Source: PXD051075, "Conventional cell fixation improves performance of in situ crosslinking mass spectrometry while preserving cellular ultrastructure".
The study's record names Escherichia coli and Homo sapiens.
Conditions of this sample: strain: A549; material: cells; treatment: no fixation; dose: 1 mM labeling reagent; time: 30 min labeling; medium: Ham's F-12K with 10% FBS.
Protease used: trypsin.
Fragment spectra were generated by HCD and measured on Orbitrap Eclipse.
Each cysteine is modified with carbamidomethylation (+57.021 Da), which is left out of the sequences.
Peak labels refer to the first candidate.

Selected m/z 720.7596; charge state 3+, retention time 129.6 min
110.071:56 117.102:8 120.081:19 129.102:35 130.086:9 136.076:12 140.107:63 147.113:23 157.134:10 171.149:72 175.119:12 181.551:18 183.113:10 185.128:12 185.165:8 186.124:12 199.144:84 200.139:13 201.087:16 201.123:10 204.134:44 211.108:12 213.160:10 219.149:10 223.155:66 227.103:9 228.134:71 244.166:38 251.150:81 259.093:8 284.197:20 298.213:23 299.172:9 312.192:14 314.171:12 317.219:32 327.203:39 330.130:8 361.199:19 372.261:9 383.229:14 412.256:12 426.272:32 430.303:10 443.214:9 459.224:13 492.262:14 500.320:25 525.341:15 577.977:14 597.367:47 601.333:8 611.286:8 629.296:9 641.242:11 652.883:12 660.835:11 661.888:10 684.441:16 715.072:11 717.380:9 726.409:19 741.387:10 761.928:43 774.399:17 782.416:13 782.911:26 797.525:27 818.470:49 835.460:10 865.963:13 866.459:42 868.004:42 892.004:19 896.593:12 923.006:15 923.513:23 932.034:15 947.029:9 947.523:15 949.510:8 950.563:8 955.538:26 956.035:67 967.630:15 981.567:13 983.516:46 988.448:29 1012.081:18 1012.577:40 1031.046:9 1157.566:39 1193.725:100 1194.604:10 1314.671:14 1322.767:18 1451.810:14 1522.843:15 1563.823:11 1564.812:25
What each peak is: y_1 +K (147.113), y_2 +P (244.166), y_3 +K (372.261), y_5 +GA (500.320), y_6 +K[Propionyl] (684.441), y_7 +L (797.525), y_8 +V (896.593), y_9 +A (967.630), y_11 +PE (1193.725), y_11++ (597.367), y_12 +E (1322.767), y_12++ (661.888), y_13 +E (1451.810), y_13++ (726.409), y_14 +A (1522.843), y_14++ (761.928), y_15++ +L (818.470), y_16++ +V (868.004), y_17++ +Q (932.034), y_18++ +V (981.567), b_2 +VV (199.144), b_3 +V (298.213), b_4 +Q (426.272), b_5 +V (525.341), y_1-H2O (129.102), y_1-NH3 (130.086), y_12-H2O++ (652.883), y_17-NH3++ (923.513), a_2 (171.149), internal-VLA (284.197), internal-LAE (314.171), internal-VVQ (327.203), internal-AEE (330.130), internal-QVLA (412.256), internal-LAEE (443.214)
Likeliest peptide: VVVQVLAEEPEAVLK[Propionyl]GAKPK
Conf.: highly likely, 90%
Other candidates: n/a
Mods: propionylation on K15 | Theoretical neutral mass: 2159.2566 Da | Precursor mass error: +0.2 ppm | Matched intensity: 42% | Backbone bonds with an ion: 16 of 19 | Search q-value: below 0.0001 | From protein: Fatty acid synthase (FASN, P49327) | Position in protein: 1852-1871 | Taxon: Homo sapiens | Precursor neutral mass: 2159.257 Da | Order not shown by the fragments: P10-E11, G16-A17